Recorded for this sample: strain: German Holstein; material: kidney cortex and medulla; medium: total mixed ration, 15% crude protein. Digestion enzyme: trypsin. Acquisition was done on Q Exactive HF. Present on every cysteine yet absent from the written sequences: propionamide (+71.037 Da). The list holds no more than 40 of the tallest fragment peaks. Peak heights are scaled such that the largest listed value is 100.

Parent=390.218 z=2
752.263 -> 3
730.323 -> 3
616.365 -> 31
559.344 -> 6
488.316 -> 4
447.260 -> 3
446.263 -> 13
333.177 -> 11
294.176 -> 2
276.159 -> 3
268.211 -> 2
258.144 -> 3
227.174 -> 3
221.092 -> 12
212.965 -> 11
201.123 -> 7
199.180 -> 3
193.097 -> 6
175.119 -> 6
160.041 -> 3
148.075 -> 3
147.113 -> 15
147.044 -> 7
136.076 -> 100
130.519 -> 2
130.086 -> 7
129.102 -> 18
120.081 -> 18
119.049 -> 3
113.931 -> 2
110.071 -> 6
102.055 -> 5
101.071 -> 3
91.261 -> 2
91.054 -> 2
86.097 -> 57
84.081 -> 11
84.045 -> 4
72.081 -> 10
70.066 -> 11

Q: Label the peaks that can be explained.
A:
136.076  imm Y
86.097  imm L/I
616.365  y6
129.102  y1-H2O
147.113  y1
446.263  y4
221.092  b2
333.177  y3
84.081  imm K-NH3
130.086  y1-NH3
193.097  a2
559.344  y5
102.055  imm E
84.045  imm E-H2O
447.260  b4
199.180  LL-CO internal
227.174  LL internal
276.159  y2
258.144  y2-H2O

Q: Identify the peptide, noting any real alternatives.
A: YGLLGEK (prob. 99%)